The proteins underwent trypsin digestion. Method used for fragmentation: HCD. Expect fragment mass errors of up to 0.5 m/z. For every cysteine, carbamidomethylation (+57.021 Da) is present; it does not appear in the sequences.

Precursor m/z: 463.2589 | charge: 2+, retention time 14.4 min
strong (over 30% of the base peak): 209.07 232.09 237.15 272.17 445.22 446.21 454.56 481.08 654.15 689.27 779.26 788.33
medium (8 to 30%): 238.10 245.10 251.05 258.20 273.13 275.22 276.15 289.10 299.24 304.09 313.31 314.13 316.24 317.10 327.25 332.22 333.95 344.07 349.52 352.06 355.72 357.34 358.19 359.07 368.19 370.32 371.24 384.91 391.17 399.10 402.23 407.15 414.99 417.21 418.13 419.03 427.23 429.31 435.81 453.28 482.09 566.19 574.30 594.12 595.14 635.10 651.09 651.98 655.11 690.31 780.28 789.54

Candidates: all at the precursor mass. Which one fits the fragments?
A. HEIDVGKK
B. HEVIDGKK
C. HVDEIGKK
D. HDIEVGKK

HVDEIGKK, choice C. Series b and y, matched ions: 6 for A, 6 for B, 12 for C and 6 for D.

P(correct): 99%
Fragment annotation:
* 275.22 = y2
* 332.22 = y3
* 445.22 = y4
* 574.30 = y5
* 689.27 = y6
* 788.33 = y7
* 237.15 = b2
* 352.06 = b3
* 481.08 = b4
* 594.12 = b5
* 779.26 = b7
* 314.13 = y3-H2O
* 333.95 = b3-H2O
* 209.07 = a2
* 482.09 = b4 13C
* 690.31 = y6 13C
* 780.28 = b7 13C